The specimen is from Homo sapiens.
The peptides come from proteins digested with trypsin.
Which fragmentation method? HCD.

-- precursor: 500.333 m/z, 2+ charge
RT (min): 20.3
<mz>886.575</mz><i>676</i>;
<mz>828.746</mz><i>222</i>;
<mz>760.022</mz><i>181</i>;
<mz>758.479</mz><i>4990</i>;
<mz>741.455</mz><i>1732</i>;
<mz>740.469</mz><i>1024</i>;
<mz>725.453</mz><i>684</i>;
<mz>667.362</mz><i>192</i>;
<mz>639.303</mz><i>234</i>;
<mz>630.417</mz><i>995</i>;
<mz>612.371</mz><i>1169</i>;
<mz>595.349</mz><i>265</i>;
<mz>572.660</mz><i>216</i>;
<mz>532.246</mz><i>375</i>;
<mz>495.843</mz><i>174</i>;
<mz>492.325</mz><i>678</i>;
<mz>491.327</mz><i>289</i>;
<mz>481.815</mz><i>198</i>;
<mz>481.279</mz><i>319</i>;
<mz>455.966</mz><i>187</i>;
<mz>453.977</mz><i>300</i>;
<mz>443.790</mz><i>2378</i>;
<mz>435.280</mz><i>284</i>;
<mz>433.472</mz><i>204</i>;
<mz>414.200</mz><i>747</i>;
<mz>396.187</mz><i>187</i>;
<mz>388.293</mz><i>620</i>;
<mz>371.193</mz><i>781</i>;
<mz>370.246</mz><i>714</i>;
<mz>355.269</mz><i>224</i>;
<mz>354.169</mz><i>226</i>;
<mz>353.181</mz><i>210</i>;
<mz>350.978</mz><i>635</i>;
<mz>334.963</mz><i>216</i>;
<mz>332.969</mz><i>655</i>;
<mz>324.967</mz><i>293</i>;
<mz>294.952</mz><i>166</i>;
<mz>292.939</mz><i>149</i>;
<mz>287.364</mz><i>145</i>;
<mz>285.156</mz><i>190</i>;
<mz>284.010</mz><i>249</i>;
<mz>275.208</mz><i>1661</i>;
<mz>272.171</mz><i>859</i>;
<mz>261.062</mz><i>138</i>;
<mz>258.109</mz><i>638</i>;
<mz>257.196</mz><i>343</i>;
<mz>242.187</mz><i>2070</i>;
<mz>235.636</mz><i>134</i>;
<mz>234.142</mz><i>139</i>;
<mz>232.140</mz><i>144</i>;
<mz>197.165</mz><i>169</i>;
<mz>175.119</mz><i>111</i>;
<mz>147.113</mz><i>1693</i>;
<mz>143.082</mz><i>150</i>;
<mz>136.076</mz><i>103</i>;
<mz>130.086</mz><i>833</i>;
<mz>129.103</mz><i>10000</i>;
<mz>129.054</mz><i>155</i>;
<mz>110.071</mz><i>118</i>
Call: IKQEIIKK [almost certain]
Modifications: none
Formula: C46H86N12O12
Share of listed intensity explained: 79%
Bond coverage: 6 of 7
Source protein: Vacuolar protein sorting-associated protein 53 homolog (VPS53, Q5VIR6)
Residues: 252-259
Measured neutral mass: 998.651 Da
Order not fixed by the main ion series: E4-I5
Ions assigned: 147.113 -> y1+; 275.208 -> y2+; 388.293 -> y3+; 630.417 -> y5+; 758.479 -> y6+; 886.575 -> y7+; 443.790 -> y7++; 242.187 -> b2+; 370.246 -> b3+; 612.371 -> b5+; 725.453 -> b6+; 129.103 -> y1-H2O+; 130.086 -> y1-NH3+; 257.196 -> y2-H2O+; 740.469 -> y6-H2O+; 741.455 -> y6-NH3+; 435.280 -> y7-NH3++; 481.279 -> b4-H2O+; 595.349 -> b5-NH3+; 491.327 -> prec-H2O++; 258.109 -> QE internal; 353.181 -> QEI-H2O internal; 355.269 -> IIK internal; 371.193 -> QEI internal